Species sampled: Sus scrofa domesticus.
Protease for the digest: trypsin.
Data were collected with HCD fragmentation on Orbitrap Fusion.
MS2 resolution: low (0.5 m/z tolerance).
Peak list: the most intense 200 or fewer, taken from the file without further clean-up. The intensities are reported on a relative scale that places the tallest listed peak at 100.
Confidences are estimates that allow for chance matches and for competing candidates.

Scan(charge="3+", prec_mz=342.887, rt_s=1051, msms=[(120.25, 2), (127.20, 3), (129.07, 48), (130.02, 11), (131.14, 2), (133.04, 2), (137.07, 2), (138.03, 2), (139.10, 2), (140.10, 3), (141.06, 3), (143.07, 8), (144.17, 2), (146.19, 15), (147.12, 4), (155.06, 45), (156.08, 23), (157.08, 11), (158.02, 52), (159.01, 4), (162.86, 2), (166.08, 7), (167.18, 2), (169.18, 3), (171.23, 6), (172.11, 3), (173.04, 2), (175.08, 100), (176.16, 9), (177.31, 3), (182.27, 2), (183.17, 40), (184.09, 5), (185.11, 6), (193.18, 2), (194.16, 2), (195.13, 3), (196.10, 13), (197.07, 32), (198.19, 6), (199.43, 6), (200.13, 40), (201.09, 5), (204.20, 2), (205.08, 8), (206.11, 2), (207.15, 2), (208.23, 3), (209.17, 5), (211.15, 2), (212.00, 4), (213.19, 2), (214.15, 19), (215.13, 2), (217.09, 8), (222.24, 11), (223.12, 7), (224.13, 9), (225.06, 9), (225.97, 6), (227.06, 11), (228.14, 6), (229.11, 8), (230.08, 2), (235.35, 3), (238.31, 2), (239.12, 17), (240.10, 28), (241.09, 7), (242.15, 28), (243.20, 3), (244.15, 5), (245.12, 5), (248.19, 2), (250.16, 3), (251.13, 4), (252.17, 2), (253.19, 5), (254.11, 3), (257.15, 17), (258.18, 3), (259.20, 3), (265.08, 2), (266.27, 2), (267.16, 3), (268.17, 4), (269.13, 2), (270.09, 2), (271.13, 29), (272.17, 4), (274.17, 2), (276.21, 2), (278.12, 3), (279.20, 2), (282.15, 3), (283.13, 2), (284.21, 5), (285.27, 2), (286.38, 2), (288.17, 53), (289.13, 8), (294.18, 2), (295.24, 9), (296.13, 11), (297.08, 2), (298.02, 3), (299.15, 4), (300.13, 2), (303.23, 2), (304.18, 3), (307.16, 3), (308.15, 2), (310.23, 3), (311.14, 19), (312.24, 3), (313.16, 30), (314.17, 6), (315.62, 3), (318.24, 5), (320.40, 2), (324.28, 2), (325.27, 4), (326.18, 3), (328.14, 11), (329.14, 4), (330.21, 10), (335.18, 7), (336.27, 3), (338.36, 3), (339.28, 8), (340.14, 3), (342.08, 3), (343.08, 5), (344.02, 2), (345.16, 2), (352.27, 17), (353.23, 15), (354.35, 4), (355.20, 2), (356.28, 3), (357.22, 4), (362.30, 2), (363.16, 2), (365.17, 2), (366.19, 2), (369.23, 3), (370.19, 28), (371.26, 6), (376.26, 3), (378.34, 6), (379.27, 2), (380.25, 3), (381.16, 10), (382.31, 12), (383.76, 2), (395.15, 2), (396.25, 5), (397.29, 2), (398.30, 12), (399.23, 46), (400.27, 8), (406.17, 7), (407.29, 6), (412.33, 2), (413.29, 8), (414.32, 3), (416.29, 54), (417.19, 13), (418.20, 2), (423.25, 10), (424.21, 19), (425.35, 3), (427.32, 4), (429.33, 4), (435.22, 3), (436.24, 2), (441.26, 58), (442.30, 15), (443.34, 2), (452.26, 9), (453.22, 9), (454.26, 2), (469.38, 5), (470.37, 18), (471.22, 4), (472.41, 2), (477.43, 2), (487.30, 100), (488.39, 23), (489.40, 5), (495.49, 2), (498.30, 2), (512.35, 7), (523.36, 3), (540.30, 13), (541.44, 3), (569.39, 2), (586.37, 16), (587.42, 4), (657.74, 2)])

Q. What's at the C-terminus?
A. Arginine (R).

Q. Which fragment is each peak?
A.
175.08	y1 +R
288.17	y2 +L
416.29	y3 +Q
487.30	y4 +A
586.37	y5 +V
257.15	b2 +KQ
129.07	b2 2+
441.26	b4 +LA
540.30	b5 +V
399.23	y3-NH3
239.12	b2-H2O
240.10	b2-NH3
423.25	b4-H2O
271.13	y2-NH3 or b5 2+
370.19	b3 or b7 2+
400.27	y3-NH3 13C
417.19	y3 13C
442.30	b4 13C
488.39	y4 13C
541.44	b5 13C
587.42	y5 13C

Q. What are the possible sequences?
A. KQLAVAQLR (near certain, 99%)

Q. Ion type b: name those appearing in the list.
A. b2, b4 and b5.

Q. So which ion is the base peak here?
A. The ion y4 gives the peak at m/z 487.30; it corresponds to the last 4 residues (AQLR), charge 1+.